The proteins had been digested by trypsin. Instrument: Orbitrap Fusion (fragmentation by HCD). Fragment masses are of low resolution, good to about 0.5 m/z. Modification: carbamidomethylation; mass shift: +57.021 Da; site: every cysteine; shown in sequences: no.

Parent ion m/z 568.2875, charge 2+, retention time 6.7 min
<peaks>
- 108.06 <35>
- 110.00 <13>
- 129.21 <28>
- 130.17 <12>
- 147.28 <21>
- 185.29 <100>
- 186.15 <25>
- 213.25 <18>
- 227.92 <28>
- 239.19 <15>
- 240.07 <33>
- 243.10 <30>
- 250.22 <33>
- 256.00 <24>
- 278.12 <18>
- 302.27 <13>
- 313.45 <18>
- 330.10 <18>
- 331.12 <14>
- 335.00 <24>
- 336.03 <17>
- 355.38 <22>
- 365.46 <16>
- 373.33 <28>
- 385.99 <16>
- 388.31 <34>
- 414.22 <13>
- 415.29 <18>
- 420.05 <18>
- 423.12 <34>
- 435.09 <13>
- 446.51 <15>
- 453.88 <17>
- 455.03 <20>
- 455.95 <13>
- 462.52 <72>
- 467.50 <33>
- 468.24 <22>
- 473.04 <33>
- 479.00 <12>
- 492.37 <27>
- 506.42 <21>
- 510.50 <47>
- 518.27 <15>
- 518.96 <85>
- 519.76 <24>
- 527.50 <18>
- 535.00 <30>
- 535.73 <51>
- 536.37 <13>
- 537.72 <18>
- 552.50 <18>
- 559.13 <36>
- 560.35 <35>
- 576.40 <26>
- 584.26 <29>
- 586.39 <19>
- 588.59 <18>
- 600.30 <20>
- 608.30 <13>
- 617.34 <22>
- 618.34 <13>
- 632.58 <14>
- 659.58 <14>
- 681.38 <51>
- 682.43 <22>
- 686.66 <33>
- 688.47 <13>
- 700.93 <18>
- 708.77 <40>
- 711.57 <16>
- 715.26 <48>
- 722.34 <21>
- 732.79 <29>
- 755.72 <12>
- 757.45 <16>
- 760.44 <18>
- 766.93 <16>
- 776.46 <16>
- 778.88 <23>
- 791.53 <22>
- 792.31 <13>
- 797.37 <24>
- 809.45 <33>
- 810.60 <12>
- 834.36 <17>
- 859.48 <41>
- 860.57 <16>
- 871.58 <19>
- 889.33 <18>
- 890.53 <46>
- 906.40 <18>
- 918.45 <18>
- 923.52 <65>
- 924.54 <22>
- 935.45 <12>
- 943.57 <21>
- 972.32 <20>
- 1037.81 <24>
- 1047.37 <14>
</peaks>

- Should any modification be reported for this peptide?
  Yes, report oxidation on M7.

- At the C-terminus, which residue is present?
  The residue is lysine (K).

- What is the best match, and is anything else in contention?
  VLNKEEM[+15.9949]EK
Conf.: near certain, 99%

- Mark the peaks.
  129.21 y(1)-H2O, 147.28 y(1), 185.29 a(2), 213.25 b(2), 423.12 y(3), 462.52 y(7)²⁺, 518.96 y(8)²⁺, 559.13 precursor-H2O²⁺, 681.38 y(5), 682.43 y(5) 13C, 809.45 y(6), 810.60 y(6) 13C, 923.52 y(7), 924.54 y(7) 13C

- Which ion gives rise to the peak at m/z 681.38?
  The m/z 681.38 peak is y(5), meaning the last 5 residues (EEMEK), charge 1+.

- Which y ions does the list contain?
  y1, y3, y5, y6, y7 and y8.